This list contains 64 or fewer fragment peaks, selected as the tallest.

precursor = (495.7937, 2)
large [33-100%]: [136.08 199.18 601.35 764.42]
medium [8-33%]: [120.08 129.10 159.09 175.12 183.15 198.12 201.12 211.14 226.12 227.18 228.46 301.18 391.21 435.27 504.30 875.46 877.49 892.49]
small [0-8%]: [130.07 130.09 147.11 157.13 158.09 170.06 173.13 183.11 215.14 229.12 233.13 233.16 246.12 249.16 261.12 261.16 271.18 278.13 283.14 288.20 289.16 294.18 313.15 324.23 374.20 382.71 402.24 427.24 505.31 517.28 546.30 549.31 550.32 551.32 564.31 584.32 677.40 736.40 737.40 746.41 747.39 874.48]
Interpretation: LIYPLLCR [0.99]
Elemental formula: C47H79N11O10S; Monoisotopic mass: 989.5732 Da; Precursor error: -0.4 ppm; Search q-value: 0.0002; Protein: S1 RNA-binding domain-containing protein 1 (SRBD1, Q8N5C6); Measured neutral mass: 989.573 Da; Residues whose order the peaks leave open: none
Ions assigned: y1 = 175.12 | y2 = 278.13 | y3 = 391.21 | y4 = 504.30 | y5 = 601.35 | y5(2+) = 301.18 | y6 = 764.42 | y6(2+) = 382.71 | y7 = 877.49 | b2 = 227.18 | y1-NH3 = 158.09 | y5-NH3 = 584.32 | y6-NH3 = 747.39 | y6-NH3(2+) = 374.20 | a2 = 199.18 | PL-CO internal = 183.15 | PL internal = 211.14 | YP-CO internal = 233.13 | YP internal = 261.12 | PLL internal = 324.23 | PLLC internal = 427.24 | imm. Y = 136.08

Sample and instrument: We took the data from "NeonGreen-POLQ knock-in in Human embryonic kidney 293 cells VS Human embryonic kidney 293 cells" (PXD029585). The material is from Homo sapiens. Experimental condition: strain: HEK-293T; material: nuclear extract; extract: mNeonGreen-Trap immunoprecipitation. Proteolysis was carried out with trypsin. Recorded with HCD fragmentation (instrument: Orbitrap Exploris 480).